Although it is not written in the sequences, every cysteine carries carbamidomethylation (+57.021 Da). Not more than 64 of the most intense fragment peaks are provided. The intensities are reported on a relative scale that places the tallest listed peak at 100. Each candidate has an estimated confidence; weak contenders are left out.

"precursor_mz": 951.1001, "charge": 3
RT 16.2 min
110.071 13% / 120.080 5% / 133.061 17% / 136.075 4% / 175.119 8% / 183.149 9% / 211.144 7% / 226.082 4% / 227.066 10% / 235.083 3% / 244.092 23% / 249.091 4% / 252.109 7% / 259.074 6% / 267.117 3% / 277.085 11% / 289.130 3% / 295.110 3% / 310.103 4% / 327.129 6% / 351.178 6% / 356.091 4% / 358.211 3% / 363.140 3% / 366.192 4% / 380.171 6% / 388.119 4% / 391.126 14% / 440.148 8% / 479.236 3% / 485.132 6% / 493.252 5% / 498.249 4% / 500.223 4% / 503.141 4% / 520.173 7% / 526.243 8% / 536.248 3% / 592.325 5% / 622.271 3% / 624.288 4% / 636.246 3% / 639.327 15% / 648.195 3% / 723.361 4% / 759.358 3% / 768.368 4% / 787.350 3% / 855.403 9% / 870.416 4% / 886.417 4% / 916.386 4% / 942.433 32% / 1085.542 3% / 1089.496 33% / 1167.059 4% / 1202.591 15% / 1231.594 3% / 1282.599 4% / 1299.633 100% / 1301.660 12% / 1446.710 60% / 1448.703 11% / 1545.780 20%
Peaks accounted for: imm. H 110.07 | imm. F 120.08 | imm. Y 136.08 | y1 175.12 | internal PL-28 183.15 | internal PL 211.14 | b2-18 226.08 | b2-17 227.07 | b2 244.09 | internal M(+15.99)E-28 249.09 | internal NH 252.11 | internal M(+15.99)E-18 259.07 | internal YM-28 267.12 | internal M(+15.99)E 277.09 | y2-17 289.13 | internal YM 295.11 | b3-64 327.13 | internal NHV 351.18 | internal FPL 358.21 | b3 391.13 | internal M(+15.99)EY 440.15 | internal QNHV 479.24 | internal LQNH 493.25 | internal NHVF 498.25 | b4-17 503.14 | b4 520.17 | y4 526.24 | y9-18^2 536.25 | y5 639.33 | y6 768.37 | y7 855.40 | y8 942.43 | y9 1089.50 | y10 1202.59 | y11-17 1282.60 | y11 1299.63 | y12 1446.71 | y13 1545.78
ID: DQM(+15.99)EYMLQNHVFPLFSSELGYMR 98%
Chemical formula: C127H187N31O38S3
Error: -1.1 ppm
Share of listed intensity explained: 79%
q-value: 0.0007
Precursor neutral mass: 2850.278 Da
Order not fixed by the main ion series: D1-Q2, Y5-H10, G20-M22

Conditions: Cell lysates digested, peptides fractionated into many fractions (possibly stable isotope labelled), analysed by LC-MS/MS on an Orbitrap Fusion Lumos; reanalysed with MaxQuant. The sample: material: cells. Cleaved with trypsin. Spectra were acquired on Orbitrap Fusion Lumos.